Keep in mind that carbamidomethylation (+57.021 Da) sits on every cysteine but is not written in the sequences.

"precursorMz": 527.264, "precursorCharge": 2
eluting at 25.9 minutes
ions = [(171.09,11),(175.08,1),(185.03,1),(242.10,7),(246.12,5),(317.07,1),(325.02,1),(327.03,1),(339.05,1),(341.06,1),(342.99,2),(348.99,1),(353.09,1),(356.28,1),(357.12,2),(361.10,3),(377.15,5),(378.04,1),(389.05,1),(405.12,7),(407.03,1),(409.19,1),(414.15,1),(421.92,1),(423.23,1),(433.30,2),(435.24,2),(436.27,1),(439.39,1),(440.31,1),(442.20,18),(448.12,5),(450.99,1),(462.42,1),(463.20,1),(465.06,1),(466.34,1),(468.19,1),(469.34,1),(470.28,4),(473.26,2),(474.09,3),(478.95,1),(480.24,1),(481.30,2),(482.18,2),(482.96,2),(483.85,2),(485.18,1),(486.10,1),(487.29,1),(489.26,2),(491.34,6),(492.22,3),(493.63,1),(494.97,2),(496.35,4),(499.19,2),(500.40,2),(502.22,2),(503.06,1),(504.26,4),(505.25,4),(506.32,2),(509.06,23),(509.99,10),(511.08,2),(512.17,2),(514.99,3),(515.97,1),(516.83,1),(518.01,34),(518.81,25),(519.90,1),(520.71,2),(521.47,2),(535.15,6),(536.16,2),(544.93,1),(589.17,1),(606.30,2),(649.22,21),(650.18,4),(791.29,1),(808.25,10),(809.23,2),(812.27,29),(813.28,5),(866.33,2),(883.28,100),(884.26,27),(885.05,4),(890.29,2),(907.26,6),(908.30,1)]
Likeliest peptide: AVAYNSSDVK - near certain
Modifications: none; Chemical formula: C45H72N12O17; Share of listed intensity explained: 63%; Cleavages seen: 8 of 9; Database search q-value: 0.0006; Protein: Chaperone protein Skp (skp, P0AEU9); Protein positions: 141-150; Neutral mass: 1052.513 Da; Order taken from the database: A1-V2
What each peak is: 171.09 [b2], 242.10 [b3], 246.12 [y2], 361.10 [y3], 377.15 [a4], 405.12 [b4], 442.20 [y8^2], 448.12 [y4], 502.22 [b5-17], 518.01 [prec-18^2], 535.15 [y5], 536.16 [y5+i], 649.22 [y6], 650.18 [y6+i], 808.25 [b8], 809.23 [b8+i], 812.27 [y7], 813.28 [y7+i], 883.28 [y8], 884.26 [y8+i], 890.29 [b9-17], 907.26 [b9], 908.30 [b9+i]

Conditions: The specimen is from Escherichia coli. Protease: trypsin. The fragmentation method was CID. Fragment m/z values are accurate only to about 0.5.